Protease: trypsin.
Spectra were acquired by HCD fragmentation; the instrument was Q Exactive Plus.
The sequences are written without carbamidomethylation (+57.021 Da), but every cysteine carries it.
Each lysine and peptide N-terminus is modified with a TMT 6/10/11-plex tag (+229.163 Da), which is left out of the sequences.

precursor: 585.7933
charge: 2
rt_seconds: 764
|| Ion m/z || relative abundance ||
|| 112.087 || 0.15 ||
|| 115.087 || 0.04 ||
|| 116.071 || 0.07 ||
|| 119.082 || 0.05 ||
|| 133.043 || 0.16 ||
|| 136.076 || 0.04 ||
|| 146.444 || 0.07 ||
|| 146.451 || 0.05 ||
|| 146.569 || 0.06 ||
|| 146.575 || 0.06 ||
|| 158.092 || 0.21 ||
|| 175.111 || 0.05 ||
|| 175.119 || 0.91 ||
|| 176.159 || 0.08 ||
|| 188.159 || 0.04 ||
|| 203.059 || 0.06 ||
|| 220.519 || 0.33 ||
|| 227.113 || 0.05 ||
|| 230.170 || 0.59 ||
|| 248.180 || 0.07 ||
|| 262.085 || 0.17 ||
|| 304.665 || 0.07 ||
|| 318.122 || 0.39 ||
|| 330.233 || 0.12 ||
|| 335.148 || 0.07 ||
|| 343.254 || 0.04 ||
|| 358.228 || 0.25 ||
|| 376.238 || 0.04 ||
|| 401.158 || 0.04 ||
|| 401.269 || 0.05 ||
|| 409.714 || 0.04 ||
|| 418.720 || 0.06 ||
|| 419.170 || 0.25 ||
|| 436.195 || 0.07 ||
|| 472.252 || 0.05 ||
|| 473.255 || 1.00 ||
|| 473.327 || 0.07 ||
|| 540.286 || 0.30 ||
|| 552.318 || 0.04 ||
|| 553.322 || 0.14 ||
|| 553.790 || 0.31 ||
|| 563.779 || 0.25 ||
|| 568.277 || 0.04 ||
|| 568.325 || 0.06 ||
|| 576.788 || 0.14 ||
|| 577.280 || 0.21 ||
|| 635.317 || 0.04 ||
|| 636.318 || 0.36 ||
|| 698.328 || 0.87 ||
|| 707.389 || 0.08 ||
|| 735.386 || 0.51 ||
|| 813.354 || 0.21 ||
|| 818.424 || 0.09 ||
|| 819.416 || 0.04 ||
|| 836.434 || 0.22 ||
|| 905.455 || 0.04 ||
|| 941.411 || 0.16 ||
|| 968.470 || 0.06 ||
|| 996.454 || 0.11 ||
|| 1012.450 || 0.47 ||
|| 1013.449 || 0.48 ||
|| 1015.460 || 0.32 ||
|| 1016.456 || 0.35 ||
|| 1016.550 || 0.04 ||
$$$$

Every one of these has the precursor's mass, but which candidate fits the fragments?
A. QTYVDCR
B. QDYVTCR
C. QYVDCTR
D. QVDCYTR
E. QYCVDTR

B, sequence QDYVTCR. A count of matched b and y ions gives 6 for A, 11 for B, 6 for C, 4 for D and 4 for E.

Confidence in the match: secure
Identified fragments: 473.255 = b2, 175.119 = y1, 698.328 = y5, 230.170 = whole tag, 735.386 = b4, 318.122 = y2-NH3, 636.318 = b3, 419.170 = y3-NH3, 358.228 = b1, 836.434 = b5, 813.354 = y6, 577.280 = precursor-NH3²⁺, 158.092 = y1-NH3, 262.085 = internal-TC, 133.043 = immonium C(cam), 112.087 = immonium R-NH3, 576.788 = precursor-H2O²⁺, 330.233 = a1, 996.454 = b6, 818.424 = b5-H2O, 707.389 = a4, 436.195 = y3, 335.148 = y2, 968.470 = a6, 136.076 = immonium Y